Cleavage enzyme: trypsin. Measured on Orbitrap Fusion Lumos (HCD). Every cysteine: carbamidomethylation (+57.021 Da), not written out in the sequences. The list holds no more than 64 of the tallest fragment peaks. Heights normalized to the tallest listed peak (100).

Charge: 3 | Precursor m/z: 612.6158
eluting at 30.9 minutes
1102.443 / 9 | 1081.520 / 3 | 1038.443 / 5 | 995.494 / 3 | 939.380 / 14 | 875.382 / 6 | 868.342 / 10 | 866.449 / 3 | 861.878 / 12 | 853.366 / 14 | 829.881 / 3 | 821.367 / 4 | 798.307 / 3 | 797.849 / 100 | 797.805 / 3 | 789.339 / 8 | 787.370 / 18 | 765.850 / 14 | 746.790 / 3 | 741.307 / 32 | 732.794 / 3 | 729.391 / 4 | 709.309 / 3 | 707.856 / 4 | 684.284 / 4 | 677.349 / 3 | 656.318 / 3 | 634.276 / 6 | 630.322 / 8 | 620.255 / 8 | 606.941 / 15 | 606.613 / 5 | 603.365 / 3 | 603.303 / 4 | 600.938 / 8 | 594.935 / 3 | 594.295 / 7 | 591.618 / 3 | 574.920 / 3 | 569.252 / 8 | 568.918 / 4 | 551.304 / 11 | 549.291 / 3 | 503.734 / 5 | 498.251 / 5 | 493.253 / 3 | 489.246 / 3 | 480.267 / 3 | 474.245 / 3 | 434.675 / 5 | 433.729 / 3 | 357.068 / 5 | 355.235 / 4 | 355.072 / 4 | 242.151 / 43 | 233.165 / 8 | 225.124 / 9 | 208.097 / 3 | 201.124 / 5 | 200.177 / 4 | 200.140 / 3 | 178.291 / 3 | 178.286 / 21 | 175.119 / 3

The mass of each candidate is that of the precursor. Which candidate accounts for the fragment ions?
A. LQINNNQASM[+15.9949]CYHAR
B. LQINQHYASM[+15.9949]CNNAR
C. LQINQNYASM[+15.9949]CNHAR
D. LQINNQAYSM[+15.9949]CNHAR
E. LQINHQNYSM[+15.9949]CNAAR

Choice B (LQINQHYASM[+15.9949]CNNAR). Matched b and y fragment ions: 7 for A, 14 for B, 8 for C, 7 for D and 8 for E.

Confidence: 0.99
Assigned peaks:
m/z 175.119: y1
m/z 474.245: y4
m/z 634.276: y5
m/z 868.342: y7
m/z 434.675: y7^2
m/z 939.380: y8
m/z 1102.443: y9
m/z 620.255: y10^2
m/z 684.284: y11^2
m/z 741.307: y12^2
m/z 797.849: y13^2
m/z 861.878: y14^2
m/z 574.920: y14^3
m/z 242.151: b2
m/z 355.235: b3
m/z 875.382: y8-CH4SO
m/z 1038.443: y9-CH4SO
m/z 709.309: y12-CH4SO^2
m/z 732.794: y12-NH3^2
m/z 765.850: y13-CH4SO^2
m/z 789.339: y13-NH3^2
m/z 829.881: y14-CH4SO^2
m/z 853.366: y14-NH3^2
m/z 225.124: b2-NH3
m/z 606.613: precursor-H2O^3
m/z 606.941: precursor-NH3^3
m/z 493.253: int(INQH)